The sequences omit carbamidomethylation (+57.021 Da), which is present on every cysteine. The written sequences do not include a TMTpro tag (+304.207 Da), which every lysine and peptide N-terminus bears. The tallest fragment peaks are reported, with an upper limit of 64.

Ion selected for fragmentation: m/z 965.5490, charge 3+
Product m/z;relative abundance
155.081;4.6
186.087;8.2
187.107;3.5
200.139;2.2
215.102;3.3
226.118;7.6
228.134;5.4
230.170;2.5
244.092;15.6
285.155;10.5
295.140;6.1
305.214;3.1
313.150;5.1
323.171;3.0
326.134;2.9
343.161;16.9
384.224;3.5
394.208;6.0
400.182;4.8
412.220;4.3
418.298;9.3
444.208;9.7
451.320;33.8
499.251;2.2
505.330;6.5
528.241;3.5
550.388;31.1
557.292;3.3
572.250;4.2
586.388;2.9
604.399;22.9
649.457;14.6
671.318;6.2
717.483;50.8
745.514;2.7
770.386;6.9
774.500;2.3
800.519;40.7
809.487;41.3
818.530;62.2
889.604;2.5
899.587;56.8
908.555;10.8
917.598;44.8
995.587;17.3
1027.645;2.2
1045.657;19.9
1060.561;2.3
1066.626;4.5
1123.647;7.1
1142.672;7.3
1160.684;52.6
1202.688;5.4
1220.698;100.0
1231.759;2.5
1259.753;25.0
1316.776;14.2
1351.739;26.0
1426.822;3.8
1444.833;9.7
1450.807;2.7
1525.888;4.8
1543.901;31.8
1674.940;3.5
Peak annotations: 451.320: y1; 550.388: y2; 649.457: y3; 809.487: y4; 908.555: y5; 995.587: y6; 1066.626: y7; 1123.647: y8; 1220.698: y9; 1351.739: y10; 1450.807: y11; 418.298: b1; 505.330: b2; 604.399: b3; 717.483: b4; 818.530: b5; 917.598: b6; 1045.657: b7; 1160.684: b8; 1259.753: b9; 1316.776: b10; 1444.833: b11; 1543.901: b12; 1674.940: b13; 1202.688: y9-H2O; 586.388: b3-H2O; 800.519: b5-H2O; 899.587: b6-H2O; 1027.645: b7-H2O; 1142.672: b8-H2O; 1426.822: b11-H2O; 1525.888: b12-H2O; 889.604: a6; 1231.759: a9; 155.081: internal PG; 186.087: internal GQ; 187.107: internal SV; 200.139: internal VQ-CO; 215.102: internal DV; 226.118: internal PGA; 228.134: internal VQ; 244.092: internal QD; 285.155: internal VGQ; 313.150: internal PGAS; 343.161: internal VQD; 384.224: internal VGQV; 400.182: internal QDVG; 412.220: internal PGASV; 444.208: internal TVQD; 572.250: internal PGASVC; 305.214: intact tag
Ranking:
* LSVLTVQDVGQVMPGASVCVVK, probability 0.99
Explained intensity: 95%
Backbone bonds with an ion: 21 of 21

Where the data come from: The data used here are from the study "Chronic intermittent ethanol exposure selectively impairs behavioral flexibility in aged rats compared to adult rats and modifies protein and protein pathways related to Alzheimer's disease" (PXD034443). The sample was taken from Rattus norvegicus. Sample details: material: hippocampus; time: aged (70 weeks old at start); tmt mix: ethanol gavage and water gavage rats; fraction: 16. Digestion of the proteins employed trypsin. The experiment used Q Exactive HF as its mass spectrometer.